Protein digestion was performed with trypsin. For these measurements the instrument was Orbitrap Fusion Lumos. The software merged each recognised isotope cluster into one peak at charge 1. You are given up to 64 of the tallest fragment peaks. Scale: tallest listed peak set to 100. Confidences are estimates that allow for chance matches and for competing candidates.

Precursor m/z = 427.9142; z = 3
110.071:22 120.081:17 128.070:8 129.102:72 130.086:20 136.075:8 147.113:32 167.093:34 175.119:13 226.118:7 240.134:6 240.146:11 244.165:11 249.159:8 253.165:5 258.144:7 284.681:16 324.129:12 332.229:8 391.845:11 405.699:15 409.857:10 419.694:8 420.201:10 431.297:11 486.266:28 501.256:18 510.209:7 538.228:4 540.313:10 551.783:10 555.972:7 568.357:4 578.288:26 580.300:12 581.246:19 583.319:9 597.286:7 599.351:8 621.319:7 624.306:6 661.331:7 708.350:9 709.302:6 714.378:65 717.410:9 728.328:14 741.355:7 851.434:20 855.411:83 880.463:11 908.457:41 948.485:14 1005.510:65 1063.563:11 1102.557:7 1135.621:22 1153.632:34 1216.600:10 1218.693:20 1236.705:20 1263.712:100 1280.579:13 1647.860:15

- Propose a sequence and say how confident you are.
  LRSEIDHVK(cam)K [0.90]

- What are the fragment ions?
  immonium H 110.071
y1-H2O 129.102
y1-NH3 130.086
y1 147.113
b2-NH3 253.165
y4++ 284.681
y2 332.229
y3 431.297
b4 486.266
y4 568.357
b5 599.351
b6 714.378
b7 851.434
b9 1135.621